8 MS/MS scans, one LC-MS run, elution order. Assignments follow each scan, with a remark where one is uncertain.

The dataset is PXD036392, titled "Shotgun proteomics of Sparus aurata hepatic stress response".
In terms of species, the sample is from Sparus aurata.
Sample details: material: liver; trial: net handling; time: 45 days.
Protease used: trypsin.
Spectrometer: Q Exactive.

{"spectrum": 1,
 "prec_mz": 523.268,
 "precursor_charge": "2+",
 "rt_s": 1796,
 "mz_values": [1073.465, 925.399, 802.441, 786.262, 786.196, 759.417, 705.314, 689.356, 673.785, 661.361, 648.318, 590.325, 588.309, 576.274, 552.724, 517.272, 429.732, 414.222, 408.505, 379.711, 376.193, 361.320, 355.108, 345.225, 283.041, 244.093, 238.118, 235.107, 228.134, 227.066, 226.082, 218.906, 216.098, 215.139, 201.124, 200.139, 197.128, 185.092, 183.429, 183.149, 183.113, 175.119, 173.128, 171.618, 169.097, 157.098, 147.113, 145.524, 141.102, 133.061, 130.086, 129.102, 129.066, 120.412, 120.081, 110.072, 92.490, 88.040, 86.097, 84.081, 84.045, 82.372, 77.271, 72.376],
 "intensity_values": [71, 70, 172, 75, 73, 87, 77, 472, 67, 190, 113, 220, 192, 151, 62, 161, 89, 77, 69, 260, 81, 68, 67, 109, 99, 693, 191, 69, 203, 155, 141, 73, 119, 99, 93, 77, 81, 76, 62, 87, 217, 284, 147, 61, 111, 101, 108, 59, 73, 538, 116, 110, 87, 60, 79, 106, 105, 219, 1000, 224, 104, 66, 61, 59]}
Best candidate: unassigned

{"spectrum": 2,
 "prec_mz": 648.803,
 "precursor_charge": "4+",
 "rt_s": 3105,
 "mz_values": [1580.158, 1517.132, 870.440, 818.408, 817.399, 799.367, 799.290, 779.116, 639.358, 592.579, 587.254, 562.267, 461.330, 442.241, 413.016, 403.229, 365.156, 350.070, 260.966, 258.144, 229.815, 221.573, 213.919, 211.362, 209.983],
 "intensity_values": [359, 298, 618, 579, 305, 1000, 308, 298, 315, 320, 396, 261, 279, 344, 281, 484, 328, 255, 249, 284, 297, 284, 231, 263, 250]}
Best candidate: TSRPENNVIYNC[+57.0215]NEDFHVGQAK - 60%
Ion assignments: 403.229 y4 | 639.358 y6 | 442.241 b4 | 799.367 b7

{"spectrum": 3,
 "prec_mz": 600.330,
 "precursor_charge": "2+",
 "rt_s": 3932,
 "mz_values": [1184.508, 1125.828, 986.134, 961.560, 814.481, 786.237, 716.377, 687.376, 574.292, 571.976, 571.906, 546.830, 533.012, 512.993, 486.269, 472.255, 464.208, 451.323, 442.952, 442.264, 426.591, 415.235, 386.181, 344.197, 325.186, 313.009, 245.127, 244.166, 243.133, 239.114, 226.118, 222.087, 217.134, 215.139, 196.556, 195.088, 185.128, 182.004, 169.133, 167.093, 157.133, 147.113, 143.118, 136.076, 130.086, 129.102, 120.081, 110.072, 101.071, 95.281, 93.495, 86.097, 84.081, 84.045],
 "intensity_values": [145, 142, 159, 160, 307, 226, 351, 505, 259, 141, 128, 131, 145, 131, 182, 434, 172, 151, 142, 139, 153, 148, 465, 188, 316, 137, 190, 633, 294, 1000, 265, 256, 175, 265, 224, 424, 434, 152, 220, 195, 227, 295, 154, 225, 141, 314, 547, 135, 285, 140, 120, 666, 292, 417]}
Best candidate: THFPVQFVPK - 90%
Modifications: none
Explained intensity: 41%
Bond coverage: 4 of 9
Protein: Sulfotransferase (LOC115584909, A0A671VM62)
Location: 121-130
Ion assignments: 147.113 y1 | 244.166 y2 | 814.481 y7 | 239.114 b2 | 386.181 b3 | 129.102 y1-H2O | 130.086 y1-NH3 | 325.186 internal-PVQ | 344.197 internal-FPV | 472.255 internal-FPVQ | 84.045 imm Q-NH3 | 84.081 imm K-NH3 | 101.071 imm Q | 110.072 imm H | 120.081 imm F

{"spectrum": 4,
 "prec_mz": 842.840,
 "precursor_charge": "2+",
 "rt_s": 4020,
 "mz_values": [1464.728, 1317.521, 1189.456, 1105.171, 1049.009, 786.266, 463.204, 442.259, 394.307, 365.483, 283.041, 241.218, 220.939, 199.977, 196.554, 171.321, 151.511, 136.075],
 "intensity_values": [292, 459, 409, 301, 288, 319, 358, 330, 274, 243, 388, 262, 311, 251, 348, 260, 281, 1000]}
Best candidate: FGYGASDETYMQC[+57.0215]R - 60%
Ion assignments: 463.204 y3 | 1189.456 y9 | 1317.521 y11 | 136.075 imm Y

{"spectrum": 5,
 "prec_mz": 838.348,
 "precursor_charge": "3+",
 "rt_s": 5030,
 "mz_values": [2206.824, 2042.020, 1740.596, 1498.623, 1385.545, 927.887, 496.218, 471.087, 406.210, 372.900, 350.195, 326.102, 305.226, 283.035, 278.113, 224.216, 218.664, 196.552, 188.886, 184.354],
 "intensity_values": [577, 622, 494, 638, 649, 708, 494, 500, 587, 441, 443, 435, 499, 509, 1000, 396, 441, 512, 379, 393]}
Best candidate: GGYYMSPC[+57.0215]VLDNC[+57.0215]KDDMTC[+57.0215]VK - 90%
Modifications: carbamidomethylation on C8, carbamidomethylation on C13 and carbamidomethylation on C19
Explained intensity: 33%
Bond coverage: 5 of 20
Protein: Aldehyde dehydrogenase 9 family, member A1a, tandem duplicate 1 (ALDH9A1, A0A671UY79)
Location: 503-523
Ion assignments: 406.210 y3 | 1385.545 y11 | 1498.623 y12 | 927.887 y15++ | 278.113 b3

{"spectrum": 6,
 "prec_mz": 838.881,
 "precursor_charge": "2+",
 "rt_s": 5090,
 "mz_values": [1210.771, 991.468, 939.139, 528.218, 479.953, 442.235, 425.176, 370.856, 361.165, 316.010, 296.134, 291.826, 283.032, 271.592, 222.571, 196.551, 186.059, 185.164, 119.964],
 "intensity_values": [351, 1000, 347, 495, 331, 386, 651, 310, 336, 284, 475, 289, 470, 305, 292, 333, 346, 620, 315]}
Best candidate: SAHEFNPENFLDEK - 60%
Ion assignments: 991.468 y8 | 296.134 b3 | 425.176 b4 | 528.218 internal-HEFN

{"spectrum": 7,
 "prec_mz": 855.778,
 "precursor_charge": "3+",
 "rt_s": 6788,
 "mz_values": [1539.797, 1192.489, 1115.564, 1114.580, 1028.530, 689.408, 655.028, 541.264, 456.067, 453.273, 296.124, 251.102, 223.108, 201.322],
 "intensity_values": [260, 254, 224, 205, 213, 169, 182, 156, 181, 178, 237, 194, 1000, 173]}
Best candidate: SYSPELIVHPVLDSPNAVEEIEK - 60%
Ion assignments: 1028.530 y9 | 1115.564 y10 | 1539.797 y14 | 251.102 b2 | 223.108 a2 | 453.273 internal-PELI

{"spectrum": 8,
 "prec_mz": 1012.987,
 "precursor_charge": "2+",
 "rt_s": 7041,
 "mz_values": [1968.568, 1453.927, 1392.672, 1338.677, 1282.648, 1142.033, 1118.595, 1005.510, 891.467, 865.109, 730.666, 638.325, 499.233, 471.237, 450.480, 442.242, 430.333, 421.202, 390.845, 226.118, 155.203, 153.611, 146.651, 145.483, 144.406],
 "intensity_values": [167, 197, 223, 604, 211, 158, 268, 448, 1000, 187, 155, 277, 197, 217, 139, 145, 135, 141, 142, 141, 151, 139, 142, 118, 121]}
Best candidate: DGQTGDIGYLNPGVFTQSR - 90%
Modifications: none
Explained intensity: 45%
Bond coverage: 5 of 18
Protein: Vitamin K-dependent gamma-carboxylase (GGCX, A1KXW0)
Location: 433-451
Ion assignments: 638.325 y5 | 891.467 y8 | 1005.510 y9 | 1118.595 y10 | 1338.677 y12